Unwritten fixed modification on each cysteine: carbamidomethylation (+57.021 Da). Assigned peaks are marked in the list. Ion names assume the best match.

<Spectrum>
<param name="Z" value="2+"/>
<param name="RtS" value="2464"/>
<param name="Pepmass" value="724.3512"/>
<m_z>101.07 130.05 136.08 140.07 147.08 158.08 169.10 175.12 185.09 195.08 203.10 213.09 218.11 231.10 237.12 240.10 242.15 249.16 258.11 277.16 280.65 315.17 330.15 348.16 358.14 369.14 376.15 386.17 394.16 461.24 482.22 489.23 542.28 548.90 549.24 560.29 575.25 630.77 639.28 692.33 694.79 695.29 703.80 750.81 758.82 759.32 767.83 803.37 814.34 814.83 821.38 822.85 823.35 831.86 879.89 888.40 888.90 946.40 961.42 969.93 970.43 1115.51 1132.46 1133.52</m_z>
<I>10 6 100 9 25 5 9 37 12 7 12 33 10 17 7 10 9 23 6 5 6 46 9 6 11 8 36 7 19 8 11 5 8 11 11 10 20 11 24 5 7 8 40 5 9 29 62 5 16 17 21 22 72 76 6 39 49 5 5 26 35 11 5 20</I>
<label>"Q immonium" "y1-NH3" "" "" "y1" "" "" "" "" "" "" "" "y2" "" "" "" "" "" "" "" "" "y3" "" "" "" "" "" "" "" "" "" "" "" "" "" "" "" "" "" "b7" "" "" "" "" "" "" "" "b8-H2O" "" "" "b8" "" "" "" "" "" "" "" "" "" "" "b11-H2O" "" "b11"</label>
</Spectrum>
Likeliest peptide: EGHPVTAEPSQPAQ
Estimated confidence: 50%

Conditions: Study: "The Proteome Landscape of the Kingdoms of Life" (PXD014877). Conditions of this sample: organism: Gallus gallus; fraction: high-pH fraction 7. Digested with trypsin. Which instrument and fragmentation? Q Exactive and HCD.